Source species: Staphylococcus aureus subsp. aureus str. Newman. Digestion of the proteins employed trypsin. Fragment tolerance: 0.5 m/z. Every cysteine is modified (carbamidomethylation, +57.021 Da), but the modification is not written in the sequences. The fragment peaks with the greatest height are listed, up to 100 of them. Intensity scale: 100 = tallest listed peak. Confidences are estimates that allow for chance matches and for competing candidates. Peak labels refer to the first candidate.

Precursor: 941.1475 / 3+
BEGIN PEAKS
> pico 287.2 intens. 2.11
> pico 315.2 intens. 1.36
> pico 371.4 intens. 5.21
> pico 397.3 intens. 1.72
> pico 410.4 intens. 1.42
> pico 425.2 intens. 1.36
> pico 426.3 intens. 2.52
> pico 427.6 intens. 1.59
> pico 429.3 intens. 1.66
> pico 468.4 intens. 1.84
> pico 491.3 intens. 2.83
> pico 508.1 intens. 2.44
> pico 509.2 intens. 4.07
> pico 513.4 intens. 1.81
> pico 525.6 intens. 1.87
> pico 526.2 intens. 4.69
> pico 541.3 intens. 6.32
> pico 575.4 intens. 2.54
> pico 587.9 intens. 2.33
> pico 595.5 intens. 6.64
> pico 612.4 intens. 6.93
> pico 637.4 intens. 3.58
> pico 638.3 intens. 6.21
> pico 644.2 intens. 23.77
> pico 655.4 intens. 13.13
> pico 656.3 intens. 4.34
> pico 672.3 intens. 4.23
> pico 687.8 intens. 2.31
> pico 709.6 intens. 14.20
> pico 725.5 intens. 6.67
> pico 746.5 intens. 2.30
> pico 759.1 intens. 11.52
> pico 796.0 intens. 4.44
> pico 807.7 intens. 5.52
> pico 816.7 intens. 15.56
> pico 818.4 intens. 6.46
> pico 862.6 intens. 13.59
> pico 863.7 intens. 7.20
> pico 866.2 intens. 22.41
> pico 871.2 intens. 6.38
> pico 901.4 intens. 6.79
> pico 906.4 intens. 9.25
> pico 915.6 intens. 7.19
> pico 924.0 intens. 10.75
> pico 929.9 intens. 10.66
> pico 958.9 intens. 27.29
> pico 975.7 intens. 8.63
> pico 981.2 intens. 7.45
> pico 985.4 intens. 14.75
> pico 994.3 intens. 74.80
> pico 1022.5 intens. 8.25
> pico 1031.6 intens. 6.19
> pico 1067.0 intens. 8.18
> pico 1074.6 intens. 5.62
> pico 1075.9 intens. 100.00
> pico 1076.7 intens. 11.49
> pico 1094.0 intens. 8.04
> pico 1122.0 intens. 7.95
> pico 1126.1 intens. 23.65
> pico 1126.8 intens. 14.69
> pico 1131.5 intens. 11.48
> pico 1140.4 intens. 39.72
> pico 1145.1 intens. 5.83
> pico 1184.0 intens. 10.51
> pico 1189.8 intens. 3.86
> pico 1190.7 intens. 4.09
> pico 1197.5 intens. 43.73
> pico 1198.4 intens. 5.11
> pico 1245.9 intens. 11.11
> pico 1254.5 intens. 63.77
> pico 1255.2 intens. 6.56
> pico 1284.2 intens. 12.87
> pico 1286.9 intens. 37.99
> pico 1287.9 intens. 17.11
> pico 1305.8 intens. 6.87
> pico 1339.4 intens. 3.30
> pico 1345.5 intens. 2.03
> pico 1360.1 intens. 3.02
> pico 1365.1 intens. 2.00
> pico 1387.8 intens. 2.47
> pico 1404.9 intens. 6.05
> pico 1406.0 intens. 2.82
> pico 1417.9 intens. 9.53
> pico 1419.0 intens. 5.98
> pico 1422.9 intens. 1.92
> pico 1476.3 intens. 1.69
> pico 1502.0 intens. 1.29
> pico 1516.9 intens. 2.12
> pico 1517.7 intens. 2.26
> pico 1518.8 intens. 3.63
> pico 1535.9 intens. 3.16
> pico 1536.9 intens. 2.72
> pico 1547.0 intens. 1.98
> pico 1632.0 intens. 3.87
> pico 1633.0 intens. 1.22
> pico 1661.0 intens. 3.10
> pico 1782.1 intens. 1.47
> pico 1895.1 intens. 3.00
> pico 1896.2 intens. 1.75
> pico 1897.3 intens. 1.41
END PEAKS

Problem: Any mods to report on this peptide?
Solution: Yes. To report: a heavy SILAC label on K27.

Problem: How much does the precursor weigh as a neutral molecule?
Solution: 2820.421 Da. Working: subtract the proton mass 1.00728 from the m/z, then multiply by 3.

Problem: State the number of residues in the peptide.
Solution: 27 residues.

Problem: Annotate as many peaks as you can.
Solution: 371.4 -> y3+ +DTK(+8), 541.3 -> y5+ +GI, 612.4 -> y6+ +A, 725.5 -> y7+ +L, 862.6 -> y8+ +H, 975.7 -> y9+ +L, 1189.8 -> y11+ +TI, 1286.9 -> y12+ +P, 1417.9 -> y13+ +M, 709.6 -> y13++, 1516.9 -> y14+ +V, 759.1 -> y14++, 1632.0 -> y15+ +D, 816.7 -> y15++, 866.2 -> y16++ +V, 929.9 -> y17++ +Q, 958.9 -> y18++ +G, 994.3 -> y19++ +A, 1075.9 -> y20++ +Y, 1140.4 -> y21++ +E, 1197.5 -> y22++ +N, 1254.5 -> y23++ +N, 1339.4 -> y25++ +GI, 315.2 -> b4+, 672.3 -> b7+ +NNE, 906.4 -> b9+ +YA, 1190.7 -> b12+ +GQV, 924.0 -> b18++, 526.2 -> b6-NH3+, 655.4 -> b7-NH3+, 818.4 -> b8-NH3+, 1517.7 -> b15-H2O+, 287.2 -> a4+, 985.4 -> y19-H2O++ or y19-NH3++, 1067.0 -> y20-H2O++ or y20-NH3++, 656.3 -> b7-NH3+ M+1, 863.7 -> y8+ M+1, 1287.9 -> y12+ M+1, 1419.0 -> y13+ M+1, 1633.0 -> y15+ M+1

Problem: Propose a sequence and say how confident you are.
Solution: SGGINNEYAGQVDVMPTILHLAGIDTK(+8), 99%

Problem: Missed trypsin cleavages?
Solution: No missed sites.

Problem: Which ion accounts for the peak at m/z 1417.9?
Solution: At m/z 1417.9: y13+, corresponding to the last 13 residues (MPTILHLAGIDTK), charge 1+.

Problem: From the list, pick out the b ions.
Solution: b4, b7, b9, b12 and b18.